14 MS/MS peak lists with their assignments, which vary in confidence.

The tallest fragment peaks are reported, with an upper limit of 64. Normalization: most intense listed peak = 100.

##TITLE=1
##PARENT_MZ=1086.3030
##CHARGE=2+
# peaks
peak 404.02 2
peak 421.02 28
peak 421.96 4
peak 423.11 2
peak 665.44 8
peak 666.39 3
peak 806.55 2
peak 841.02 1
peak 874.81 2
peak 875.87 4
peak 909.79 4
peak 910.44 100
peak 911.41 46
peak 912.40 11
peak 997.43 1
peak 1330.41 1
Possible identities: not identified

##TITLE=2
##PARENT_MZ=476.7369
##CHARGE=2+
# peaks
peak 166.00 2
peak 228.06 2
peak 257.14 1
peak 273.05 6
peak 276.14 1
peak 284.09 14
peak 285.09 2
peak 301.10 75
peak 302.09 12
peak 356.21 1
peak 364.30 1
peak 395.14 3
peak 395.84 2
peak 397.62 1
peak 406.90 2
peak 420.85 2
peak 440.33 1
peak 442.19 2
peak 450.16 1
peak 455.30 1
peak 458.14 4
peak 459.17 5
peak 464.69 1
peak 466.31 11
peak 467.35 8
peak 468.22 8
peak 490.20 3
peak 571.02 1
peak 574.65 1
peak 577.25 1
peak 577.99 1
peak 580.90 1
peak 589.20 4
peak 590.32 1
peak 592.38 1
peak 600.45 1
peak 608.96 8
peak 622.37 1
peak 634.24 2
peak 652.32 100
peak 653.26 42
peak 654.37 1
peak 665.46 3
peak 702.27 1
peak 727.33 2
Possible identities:
* YHPGFFGK | toss-up
Ions assigned: 273.05 = a_2, 284.09 = b_2-NH3, 301.10 = b_2, 634.24 = y_6-H2O, 652.32 = y_6, 653.26 = y_6 isotope

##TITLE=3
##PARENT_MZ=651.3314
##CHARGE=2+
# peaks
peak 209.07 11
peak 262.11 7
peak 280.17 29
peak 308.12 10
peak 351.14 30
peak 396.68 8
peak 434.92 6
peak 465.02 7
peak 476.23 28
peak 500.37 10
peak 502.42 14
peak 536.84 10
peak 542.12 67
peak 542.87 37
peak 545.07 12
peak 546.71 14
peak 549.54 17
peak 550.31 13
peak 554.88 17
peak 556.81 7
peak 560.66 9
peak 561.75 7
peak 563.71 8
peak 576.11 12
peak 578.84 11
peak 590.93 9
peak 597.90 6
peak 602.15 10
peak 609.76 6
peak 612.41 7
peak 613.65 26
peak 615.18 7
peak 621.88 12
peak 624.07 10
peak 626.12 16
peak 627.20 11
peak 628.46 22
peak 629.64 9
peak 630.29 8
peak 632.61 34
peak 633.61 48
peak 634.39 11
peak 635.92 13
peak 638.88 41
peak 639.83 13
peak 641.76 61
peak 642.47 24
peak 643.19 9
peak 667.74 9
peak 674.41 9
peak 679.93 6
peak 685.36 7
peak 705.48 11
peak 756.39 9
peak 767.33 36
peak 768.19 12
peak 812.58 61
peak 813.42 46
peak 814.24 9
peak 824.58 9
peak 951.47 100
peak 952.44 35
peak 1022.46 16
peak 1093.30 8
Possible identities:
* AHAAPPEPSTPAR | long shot
Ions assigned: 209.07 = b_2, 262.11 = b_3-H2O, 280.17 = b_3, 351.14 = b_4, 476.23 = y_9²⁺, 628.46 = y_6, 629.64 = y_6 isotope, 642.47 = precursor-H2O²⁺, 674.41 = b_7, 951.47 = y_9, 952.44 = y_9 isotope, 1022.46 = y_10

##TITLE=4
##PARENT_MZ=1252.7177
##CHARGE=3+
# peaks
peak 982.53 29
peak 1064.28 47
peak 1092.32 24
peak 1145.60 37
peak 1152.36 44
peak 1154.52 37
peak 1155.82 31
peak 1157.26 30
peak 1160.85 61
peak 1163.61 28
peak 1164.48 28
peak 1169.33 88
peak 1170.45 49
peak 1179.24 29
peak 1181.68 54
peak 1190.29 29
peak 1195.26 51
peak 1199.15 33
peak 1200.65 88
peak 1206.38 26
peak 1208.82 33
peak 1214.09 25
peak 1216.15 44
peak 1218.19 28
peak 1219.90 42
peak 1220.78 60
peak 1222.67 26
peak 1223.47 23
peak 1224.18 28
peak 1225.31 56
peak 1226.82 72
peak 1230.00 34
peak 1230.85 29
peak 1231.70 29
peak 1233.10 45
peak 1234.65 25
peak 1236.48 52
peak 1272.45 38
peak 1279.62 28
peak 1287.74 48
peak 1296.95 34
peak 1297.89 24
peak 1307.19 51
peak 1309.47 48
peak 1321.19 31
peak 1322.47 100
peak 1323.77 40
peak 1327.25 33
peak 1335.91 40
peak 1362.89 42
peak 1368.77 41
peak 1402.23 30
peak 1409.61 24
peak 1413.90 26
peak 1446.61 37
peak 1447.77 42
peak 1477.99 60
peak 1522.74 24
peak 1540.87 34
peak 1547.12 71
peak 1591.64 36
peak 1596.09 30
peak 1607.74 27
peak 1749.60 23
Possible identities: unassigned

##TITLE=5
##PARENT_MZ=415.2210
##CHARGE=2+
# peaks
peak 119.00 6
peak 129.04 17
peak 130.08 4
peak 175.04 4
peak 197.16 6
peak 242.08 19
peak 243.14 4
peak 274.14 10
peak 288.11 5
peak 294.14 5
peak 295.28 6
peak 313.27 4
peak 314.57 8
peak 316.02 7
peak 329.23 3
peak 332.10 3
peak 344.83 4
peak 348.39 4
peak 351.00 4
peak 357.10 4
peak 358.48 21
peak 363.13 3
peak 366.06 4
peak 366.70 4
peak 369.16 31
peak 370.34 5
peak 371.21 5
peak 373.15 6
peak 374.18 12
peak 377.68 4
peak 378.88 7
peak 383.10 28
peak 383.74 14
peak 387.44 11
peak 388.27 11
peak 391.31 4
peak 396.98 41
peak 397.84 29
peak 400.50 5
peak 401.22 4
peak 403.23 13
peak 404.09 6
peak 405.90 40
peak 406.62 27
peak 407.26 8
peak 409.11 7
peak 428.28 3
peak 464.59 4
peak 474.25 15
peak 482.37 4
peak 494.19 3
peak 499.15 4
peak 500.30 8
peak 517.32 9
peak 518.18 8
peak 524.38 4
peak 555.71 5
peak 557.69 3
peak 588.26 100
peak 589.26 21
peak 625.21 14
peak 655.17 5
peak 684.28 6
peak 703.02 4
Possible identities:
* KSNPMPR | toss-up
* LQQGPMR | long shot
Ions assigned (first sequence): 175.04 = y_1, 313.27 = b_3-NH3, 403.23 = y_3, 405.90 = precursor-H2O²⁺, 500.30 = y_4, 655.17 = b_6, 684.28 = y_6-NH3

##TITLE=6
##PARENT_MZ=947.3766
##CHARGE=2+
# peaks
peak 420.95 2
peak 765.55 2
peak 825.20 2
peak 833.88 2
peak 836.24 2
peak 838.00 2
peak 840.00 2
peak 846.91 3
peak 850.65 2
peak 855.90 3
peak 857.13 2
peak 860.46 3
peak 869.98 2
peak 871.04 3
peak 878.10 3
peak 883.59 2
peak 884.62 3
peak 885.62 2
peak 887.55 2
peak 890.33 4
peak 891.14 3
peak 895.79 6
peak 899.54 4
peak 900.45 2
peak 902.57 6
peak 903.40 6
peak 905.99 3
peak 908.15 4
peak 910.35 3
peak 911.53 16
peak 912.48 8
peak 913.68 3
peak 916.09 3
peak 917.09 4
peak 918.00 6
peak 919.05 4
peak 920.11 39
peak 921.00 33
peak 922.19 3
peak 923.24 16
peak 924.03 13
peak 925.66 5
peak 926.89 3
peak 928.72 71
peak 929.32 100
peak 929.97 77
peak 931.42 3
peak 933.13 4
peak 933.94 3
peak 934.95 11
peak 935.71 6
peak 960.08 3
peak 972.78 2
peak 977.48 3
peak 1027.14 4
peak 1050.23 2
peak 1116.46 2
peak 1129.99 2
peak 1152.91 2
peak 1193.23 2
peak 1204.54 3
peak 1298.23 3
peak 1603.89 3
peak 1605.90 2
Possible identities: no peptide assigned

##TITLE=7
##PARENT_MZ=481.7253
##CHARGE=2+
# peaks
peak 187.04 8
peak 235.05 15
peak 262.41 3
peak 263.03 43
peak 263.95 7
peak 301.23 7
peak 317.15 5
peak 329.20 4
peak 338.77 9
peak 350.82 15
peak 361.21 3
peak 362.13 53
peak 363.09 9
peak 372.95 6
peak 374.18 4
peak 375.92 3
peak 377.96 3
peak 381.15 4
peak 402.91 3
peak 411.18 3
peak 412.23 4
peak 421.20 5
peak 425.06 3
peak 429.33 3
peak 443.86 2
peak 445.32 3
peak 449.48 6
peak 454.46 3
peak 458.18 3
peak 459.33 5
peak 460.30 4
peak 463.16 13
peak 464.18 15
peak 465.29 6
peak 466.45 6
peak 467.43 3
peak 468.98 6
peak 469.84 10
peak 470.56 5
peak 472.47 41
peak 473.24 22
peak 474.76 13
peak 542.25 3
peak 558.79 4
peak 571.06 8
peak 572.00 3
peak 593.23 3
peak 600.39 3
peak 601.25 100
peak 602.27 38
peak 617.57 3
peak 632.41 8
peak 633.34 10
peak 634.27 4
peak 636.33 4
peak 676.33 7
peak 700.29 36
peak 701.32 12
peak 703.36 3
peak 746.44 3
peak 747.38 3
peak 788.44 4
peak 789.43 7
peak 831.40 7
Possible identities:
* MMVPEAER | likely
Ions assigned: 235.05 = a_2, 263.03 = b_2, 350.82 = y_6²⁺, 362.13 = b_3, 363.09 = b_3 isotope, 472.47 = precursor-H2O²⁺, 601.25 = y_5, 602.27 = y_5 isotope, 700.29 = y_6, 701.32 = y_6 isotope, 788.44 = b_7, 831.40 = y_7

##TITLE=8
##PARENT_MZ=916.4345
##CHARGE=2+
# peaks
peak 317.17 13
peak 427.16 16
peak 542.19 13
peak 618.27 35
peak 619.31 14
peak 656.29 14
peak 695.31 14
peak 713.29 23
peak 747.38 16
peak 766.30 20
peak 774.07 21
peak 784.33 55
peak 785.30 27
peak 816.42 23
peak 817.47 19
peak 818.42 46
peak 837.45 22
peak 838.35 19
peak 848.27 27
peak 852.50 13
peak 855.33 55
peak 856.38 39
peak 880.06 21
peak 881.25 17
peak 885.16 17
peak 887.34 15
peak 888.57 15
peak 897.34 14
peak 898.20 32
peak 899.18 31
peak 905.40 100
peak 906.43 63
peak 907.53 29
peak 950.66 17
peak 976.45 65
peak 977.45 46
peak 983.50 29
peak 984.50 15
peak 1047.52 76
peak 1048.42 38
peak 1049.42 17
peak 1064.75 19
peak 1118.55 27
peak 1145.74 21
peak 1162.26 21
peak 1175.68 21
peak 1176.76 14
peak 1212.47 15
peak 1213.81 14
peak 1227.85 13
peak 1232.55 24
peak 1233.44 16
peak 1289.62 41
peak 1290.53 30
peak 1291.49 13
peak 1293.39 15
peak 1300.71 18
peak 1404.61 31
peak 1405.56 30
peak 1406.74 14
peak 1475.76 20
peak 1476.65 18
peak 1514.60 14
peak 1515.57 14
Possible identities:
* AAAAAADGGGAAAGTESDVAAR at M+1 | very likely
Formula: C72H119N25O31
Ions assigned: 317.17 = y_3, 427.16 = b_6, 542.19 = b_7, 618.27 = y_6, 619.31 = y_6 isotope, 656.29 = b_9, 695.31 = b_10-H2O, 713.29 = b_10, 747.38 = y_7, 766.30 = b_11-H2O, 774.07 = y_18²⁺, 784.33 = b_11, 785.30 = b_11 isotope, 837.45 = b_12-H2O, 848.27 = y_8, 855.33 = b_12, 856.38 = b_12 isotope, 905.40 = y_9, 906.43 = y_9 isotope, 976.45 = y_10, 977.45 = y_10 isotope, 983.50 = b_14, 984.50 = b_14 isotope, 1047.52 = y_11, 1048.42 = y_11 isotope, 1118.55 = y_12, 1175.68 = y_13, 1176.76 = y_13 isotope, 1232.55 = y_14, 1233.44 = y_14 isotope, 1289.62 = y_15, 1290.53 = y_15 isotope, 1404.61 = y_16, 1405.56 = y_16 isotope, 1475.76 = y_17, 1476.65 = y_17 isotope, 1514.60 = b_19, 1515.57 = b_19 isotope

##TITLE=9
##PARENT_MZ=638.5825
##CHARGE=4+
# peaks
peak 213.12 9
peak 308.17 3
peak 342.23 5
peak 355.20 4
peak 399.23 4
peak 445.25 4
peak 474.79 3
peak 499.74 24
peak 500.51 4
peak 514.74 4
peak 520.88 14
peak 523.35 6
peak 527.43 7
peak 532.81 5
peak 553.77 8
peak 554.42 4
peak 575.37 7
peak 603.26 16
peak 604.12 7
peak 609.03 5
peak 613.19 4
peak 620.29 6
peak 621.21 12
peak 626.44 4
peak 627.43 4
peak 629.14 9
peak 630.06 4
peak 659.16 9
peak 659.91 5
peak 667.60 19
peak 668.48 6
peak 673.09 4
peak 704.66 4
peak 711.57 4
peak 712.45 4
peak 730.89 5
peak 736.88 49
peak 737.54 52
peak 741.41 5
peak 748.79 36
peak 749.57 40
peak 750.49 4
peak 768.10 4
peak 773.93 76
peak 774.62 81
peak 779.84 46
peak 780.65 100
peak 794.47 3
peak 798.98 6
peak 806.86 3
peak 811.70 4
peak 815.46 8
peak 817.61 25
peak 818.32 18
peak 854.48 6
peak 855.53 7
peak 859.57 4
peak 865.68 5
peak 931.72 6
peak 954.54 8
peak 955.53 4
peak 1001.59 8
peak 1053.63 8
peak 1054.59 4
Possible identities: unknown

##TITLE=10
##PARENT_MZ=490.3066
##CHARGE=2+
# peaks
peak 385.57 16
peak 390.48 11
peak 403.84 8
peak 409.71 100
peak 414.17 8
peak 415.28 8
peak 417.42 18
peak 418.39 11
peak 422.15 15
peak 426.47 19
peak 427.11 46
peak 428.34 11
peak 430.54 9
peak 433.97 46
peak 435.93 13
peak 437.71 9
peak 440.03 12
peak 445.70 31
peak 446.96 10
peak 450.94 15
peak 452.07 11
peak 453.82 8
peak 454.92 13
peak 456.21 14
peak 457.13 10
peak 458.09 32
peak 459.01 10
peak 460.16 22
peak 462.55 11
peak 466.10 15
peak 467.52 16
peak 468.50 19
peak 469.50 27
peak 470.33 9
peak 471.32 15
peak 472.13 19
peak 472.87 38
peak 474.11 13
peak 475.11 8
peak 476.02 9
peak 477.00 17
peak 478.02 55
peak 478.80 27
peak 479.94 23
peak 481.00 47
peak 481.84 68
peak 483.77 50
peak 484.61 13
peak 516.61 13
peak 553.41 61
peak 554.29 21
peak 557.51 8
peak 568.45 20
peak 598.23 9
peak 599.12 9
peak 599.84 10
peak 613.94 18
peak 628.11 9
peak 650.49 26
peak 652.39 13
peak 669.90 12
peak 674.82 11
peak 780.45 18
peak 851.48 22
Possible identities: no peptide assigned

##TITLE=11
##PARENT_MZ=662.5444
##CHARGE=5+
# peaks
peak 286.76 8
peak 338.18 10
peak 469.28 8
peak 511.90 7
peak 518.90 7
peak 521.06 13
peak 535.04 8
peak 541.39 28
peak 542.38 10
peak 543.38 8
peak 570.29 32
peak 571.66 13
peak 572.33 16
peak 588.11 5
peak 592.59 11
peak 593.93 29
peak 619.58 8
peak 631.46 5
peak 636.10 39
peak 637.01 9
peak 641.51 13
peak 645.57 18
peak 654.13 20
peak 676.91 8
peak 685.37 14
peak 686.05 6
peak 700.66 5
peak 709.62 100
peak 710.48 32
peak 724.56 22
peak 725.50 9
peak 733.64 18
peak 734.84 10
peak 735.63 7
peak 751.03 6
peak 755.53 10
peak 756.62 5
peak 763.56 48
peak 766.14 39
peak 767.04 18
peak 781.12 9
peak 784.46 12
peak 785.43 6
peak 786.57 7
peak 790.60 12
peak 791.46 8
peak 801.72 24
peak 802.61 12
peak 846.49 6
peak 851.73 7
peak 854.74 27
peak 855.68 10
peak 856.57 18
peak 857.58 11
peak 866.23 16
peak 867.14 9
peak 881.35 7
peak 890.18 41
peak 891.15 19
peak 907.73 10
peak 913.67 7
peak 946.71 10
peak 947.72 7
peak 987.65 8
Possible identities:
* MQLFQAQHEPAPSLEALFSFVHLDPATRK | very likely
Formula: C151H230N40O42S | Source protein: HotDog ACOT-type domain-containing protein (CHLRE_01g037350v5, A0A2K3E750)
Ions assigned: 286.76 = y_5²⁺, 469.28 = y_8²⁺, 518.90 = y_9²⁺, 572.33 = y_5, 592.59 = y_10²⁺, 636.10 = y_11²⁺, 641.51 = b_11²⁺, 676.91 = y_18³⁺, 709.62 = y_12²⁺, 733.64 = b_13²⁺, 766.14 = y_13²⁺, 781.12 = b_14-H2O²⁺, 801.72 = y_14²⁺, 854.74 = b_15²⁺, 866.23 = y_15²⁺, 890.18 = b_16²⁺, 946.71 = b_17²⁺

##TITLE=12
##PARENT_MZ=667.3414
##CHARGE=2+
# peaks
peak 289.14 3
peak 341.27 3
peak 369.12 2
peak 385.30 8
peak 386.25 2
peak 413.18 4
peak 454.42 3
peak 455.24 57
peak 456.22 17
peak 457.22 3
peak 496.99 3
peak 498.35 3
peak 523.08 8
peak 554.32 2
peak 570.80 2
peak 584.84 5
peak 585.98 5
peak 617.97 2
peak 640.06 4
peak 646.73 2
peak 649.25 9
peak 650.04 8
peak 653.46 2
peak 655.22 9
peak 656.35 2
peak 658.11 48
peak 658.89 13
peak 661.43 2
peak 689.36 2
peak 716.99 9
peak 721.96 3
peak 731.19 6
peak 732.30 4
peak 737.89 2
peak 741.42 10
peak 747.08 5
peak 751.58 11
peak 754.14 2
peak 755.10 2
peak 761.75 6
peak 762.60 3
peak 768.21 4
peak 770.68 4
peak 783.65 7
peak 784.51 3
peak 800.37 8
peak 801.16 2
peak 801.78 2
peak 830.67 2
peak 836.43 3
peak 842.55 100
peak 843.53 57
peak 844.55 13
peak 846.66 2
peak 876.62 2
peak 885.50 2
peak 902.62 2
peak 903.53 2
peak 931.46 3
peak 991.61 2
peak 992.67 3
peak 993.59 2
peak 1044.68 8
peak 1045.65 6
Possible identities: unassigned

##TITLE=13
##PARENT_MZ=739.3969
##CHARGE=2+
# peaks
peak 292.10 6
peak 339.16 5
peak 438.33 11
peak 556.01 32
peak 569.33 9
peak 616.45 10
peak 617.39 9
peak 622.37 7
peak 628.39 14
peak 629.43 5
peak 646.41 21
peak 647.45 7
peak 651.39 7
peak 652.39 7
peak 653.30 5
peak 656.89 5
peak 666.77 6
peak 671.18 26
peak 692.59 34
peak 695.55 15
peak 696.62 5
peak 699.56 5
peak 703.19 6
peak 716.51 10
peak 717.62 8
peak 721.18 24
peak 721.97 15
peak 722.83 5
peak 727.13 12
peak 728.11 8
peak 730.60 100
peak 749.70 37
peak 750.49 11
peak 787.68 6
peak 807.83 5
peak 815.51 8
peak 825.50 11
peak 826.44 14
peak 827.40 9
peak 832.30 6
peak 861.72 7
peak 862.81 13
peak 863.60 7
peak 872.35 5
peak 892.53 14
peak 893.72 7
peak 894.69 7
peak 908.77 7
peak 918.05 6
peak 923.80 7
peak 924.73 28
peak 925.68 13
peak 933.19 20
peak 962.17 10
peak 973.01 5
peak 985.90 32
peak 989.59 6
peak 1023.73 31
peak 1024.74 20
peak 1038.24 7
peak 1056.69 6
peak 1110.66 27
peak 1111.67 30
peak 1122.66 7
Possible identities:
* QQVVMFVGLQGSGK | likely
Ions assigned: 339.16 = b_3-NH3, 438.33 = b_4-NH3, 569.33 = b_5-NH3, 628.39 = y_7-H2O, 646.41 = y_7, 647.45 = y_7 isotope, 716.51 = b_6-NH3, 730.60 = precursor-H2O²⁺, 815.51 = b_7-NH3, 832.30 = b_7, 872.35 = b_8-NH3, 892.53 = y_9, 893.72 = y_9 isotope, 1023.73 = y_10, 1024.74 = y_10 isotope, 1122.66 = y_11

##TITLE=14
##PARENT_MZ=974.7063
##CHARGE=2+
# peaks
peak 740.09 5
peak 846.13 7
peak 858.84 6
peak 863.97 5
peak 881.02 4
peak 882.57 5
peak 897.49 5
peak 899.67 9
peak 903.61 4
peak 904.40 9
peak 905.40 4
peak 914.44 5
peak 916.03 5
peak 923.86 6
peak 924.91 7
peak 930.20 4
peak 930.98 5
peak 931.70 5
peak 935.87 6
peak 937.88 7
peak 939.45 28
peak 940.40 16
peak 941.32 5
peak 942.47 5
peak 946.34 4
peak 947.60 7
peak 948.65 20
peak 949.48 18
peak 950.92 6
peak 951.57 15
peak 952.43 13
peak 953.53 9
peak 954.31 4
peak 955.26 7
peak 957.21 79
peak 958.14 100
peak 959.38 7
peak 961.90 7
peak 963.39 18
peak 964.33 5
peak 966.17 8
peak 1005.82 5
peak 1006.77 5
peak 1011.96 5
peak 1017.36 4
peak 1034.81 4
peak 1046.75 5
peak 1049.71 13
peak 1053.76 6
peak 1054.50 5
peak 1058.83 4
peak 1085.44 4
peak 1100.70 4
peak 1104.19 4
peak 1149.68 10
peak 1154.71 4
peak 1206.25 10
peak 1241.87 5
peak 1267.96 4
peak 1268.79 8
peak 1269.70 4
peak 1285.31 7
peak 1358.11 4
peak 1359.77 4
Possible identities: unassigned

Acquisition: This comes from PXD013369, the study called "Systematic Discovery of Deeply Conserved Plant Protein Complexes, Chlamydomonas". The sample was obtained from Chlamydomonas reinhardtii. Protease for the digest: trypsin. The fragment scans are low resolution (about ±0.5 m/z).